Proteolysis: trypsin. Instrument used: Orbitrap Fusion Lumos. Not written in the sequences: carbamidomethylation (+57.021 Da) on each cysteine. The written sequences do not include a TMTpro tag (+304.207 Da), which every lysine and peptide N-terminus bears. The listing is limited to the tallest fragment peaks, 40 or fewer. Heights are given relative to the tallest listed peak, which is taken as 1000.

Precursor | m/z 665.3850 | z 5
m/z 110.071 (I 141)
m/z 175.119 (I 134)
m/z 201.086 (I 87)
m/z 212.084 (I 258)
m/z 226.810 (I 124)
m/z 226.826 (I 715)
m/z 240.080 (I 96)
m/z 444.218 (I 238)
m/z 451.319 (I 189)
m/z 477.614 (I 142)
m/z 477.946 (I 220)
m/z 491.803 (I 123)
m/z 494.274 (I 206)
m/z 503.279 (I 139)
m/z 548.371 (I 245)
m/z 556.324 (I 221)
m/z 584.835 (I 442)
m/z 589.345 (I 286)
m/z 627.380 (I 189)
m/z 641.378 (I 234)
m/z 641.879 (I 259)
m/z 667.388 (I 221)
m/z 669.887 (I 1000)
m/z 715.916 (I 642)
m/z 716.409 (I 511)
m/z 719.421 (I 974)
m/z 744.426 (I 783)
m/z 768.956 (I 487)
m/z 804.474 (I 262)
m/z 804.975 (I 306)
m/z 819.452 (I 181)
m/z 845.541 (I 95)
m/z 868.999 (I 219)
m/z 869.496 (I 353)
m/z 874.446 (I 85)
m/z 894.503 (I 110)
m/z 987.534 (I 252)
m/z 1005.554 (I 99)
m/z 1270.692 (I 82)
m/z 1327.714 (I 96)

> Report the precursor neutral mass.
The calculation (m/z − 1.00728) × 5 returns 3321.889 Da.

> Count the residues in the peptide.
28 residues in total.

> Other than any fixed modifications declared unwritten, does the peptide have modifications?
Modifications to report: none.

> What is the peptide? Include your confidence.
1. TGVILGHEGIGVVAEVGPGVTSLKPGDR | 99%

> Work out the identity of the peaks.
669.887 [b11^2+] | 719.421 [b12^2+] | 744.426 [y12^2+] | 715.916 [y11^2+] | 768.956 [b13^2+] | 584.835 [b9^2+] | 869.496 [b15^2+ isotope] | 804.975 [b14^2+ isotope] | 589.345 [y8^2+] | 804.474 [b14^2+] | 641.879 [b10^2+ isotope] | 444.218 [y4] | 641.378 [b10^2+] | 556.324 [b8^2+] | 667.388 [y10^2+] | 477.946 [y11^3+ isotope] | 868.999 [b15^2+] | 477.614 [y11^3+] | 110.071 [Imm-H] | 175.119 [y1] | 491.803 [b7^2+] | 845.541 [b6] | 201.086 [internal-AE]

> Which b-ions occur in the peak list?
b6, b7, b8, b9, b10, b11, b12, b13, b14 and b15.